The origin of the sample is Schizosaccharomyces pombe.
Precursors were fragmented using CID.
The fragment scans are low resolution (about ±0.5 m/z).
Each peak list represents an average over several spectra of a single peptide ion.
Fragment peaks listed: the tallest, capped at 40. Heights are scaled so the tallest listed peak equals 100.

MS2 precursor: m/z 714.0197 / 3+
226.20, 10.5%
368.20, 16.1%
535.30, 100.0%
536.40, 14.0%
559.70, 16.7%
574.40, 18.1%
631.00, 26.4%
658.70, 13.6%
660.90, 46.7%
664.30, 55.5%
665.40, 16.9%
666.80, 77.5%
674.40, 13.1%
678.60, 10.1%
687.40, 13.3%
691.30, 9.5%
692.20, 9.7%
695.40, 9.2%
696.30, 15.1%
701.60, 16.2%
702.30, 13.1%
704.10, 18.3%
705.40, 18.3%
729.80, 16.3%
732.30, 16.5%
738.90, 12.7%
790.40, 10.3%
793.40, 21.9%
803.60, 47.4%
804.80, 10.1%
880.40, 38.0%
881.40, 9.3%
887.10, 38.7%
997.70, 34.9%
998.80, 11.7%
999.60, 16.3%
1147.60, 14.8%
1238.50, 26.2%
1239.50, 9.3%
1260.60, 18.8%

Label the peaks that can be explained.
| m/z | ion |
|---|---|
| 535.30 | y4+ |
| 664.30 | y5+ |
| 793.40 | y6+ |
| 880.40 | y7+ |
| 887.10 | y15++ |
| 999.60 | y17++ |
| 368.20 | b4+ |
| 691.30 | b7+ |
| 790.40 | b8+ |
| 1147.60 | b11+ |
| 574.40 | b11++ |
| 1260.60 | b12+ |
| 631.00 | b12++ |
| 738.90 | b14++ |
| 803.60 | b15++ |
| 997.70 | b18++ |
| 666.80 | y11-H2O++ |
| 729.80 | b14-H2O++ |
| 674.40 | b13++ or b7-NH3+ |
| 536.40 | y4+ isotope |
| 665.40 | y5+ isotope |
| 881.40 | y7+ isotope |

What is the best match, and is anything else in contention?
{"AAPQPPEVEEVLSEEPYQK": "99%"}